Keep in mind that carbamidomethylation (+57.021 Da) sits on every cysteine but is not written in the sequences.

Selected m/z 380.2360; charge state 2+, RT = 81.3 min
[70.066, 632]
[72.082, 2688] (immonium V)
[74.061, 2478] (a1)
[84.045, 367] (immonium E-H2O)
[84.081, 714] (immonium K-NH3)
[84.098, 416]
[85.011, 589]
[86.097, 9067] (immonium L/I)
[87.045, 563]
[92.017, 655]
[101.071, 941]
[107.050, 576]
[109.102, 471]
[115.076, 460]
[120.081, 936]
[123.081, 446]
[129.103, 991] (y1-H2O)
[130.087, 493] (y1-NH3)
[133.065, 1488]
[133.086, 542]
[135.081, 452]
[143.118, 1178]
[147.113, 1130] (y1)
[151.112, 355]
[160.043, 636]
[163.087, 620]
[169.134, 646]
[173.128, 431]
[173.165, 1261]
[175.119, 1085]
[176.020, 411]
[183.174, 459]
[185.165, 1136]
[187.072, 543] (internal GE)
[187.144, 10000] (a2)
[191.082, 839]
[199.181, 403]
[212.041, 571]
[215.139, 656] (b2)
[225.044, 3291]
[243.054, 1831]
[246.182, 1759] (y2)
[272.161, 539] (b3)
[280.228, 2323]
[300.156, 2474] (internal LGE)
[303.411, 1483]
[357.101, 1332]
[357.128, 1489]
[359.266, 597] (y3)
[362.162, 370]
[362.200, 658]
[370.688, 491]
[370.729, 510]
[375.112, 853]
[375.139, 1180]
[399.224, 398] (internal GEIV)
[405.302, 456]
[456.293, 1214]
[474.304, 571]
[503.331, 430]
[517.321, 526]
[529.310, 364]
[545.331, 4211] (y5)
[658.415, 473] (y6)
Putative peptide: TLGEIVK
Confidence: very high, 98%
Runners-up: none
Calculated mass: 758.4538 Da
Mass error: +4.8 ppm
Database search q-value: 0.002
Protein: Soluble hydrogenase, small subunit (NITINOP_2642, A0A0S4KWQ8)
Location: 149-155
Taxon: Candidatus Nitrospira
Measured neutral mass: 758.457 Da
Residues whose order the peaks leave open: none

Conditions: The origin of the sample is Candidatus Nitrospira inopinata. Digestion: trypsin. Spectra were acquired by HCD fragmentation; the instrument was Q Exactive HF.